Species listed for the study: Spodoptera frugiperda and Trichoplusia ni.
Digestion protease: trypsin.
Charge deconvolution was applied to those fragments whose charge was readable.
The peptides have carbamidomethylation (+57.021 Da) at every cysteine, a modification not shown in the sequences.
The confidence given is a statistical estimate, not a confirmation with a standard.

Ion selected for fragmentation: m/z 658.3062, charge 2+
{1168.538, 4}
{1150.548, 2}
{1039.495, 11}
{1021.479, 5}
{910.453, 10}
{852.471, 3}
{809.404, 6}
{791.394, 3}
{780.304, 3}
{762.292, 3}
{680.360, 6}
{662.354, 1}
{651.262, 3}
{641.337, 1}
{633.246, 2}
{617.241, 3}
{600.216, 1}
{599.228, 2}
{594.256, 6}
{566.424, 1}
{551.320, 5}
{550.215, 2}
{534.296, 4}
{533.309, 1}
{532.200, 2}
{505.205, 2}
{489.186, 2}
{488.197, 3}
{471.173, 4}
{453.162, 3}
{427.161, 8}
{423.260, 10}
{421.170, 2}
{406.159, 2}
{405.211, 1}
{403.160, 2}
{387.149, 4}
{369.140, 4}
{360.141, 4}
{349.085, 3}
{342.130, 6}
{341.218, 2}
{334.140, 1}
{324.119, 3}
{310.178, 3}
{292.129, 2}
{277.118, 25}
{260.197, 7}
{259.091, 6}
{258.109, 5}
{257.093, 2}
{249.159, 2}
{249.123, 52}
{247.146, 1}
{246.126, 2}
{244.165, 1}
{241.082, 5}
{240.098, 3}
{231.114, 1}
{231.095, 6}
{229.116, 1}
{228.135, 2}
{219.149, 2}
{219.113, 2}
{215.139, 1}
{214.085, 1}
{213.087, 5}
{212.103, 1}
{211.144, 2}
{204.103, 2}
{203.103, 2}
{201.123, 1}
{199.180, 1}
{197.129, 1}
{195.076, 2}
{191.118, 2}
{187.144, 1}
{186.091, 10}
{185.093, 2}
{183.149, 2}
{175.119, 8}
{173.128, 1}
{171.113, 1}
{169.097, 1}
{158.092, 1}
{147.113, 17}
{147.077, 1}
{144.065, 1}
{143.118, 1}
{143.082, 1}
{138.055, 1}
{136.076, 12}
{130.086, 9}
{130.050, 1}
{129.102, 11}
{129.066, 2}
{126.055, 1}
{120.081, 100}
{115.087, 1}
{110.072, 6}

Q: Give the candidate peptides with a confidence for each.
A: FEETEEQYIK
Chance of being right: 99%

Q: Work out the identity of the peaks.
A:
147.11,y1
260.20,y2
423.26,y3
551.32,y4
680.36,y5
809.40,y6
910.45,y7
1039.50,y8
1168.54,y9
277.12,b2
406.16,b3
129.10,y1-H2O
130.09,y1-NH3
533.31,y4-H2O
534.30,y4-NH3
662.35,y5-H2O
791.39,y6-H2O
1021.48,y8-H2O
249.12,a2
203.10,int. ET-CO
213.09,int. ET-H2O
231.10,int. ET
240.10,int. EQ-H2O
241.08,int. EE-H2O
258.11,int. EQ
259.09,int. EE
292.13,int. QY
342.13,int. EET-H2O
360.14,int. EET
369.14,int. EEQ-H2O
387.15,int. EEQ
403.16,int. EQY-H2O
405.21,int. QYI
421.17,int. EQY
488.20,int. TEEQ
489.19,int. EETE
550.22,int. EEQY
120.08,imm(F)
136.08,imm(Y)

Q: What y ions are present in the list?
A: y1, y2, y3, y4, y5, y6, y7, y8 and y9.

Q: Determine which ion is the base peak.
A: The m/z 120.081 peak is imm(F), meaning the immonium ion of phenylalanine.